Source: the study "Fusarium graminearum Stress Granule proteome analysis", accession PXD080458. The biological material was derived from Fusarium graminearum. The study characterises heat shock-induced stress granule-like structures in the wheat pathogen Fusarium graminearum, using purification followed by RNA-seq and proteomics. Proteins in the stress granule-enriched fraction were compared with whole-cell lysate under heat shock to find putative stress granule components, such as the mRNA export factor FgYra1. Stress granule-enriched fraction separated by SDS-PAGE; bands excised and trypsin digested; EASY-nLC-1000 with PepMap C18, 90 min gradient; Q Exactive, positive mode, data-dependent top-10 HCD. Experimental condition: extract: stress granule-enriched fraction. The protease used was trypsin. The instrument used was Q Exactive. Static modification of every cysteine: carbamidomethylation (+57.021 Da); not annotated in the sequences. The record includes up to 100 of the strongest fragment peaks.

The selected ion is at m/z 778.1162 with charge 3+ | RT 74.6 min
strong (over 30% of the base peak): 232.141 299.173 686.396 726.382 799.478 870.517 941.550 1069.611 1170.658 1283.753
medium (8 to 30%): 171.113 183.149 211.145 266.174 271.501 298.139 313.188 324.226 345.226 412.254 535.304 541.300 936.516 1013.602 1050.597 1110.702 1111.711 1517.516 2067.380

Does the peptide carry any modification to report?
Negative.

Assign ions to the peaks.
y2 +GR = 232.141; y3 +L = 345.226; y6 +NNL = 686.396; y7 +L = 799.478; y8 +A = 870.517; y9 +A = 941.550; y11 +GA = 1069.611; y11^2+ = 535.304; y12 +T = 1170.658; y13 +L = 1283.753; b2 +AV = 171.113; b3 +Q = 299.173; b4 +I = 412.254; b5 +E = 541.300; b7 +GQ = 726.382; b9 +PI = 936.516; PI-CO internal = 183.149; PI internal = 211.145; PII internal = 324.226

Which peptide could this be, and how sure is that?
AVQIEGQPIILTGAAALNNLLGR (confidence 0.99)

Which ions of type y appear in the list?
y2, y3, y6, y7, y8, y9, y11, y12 and y13.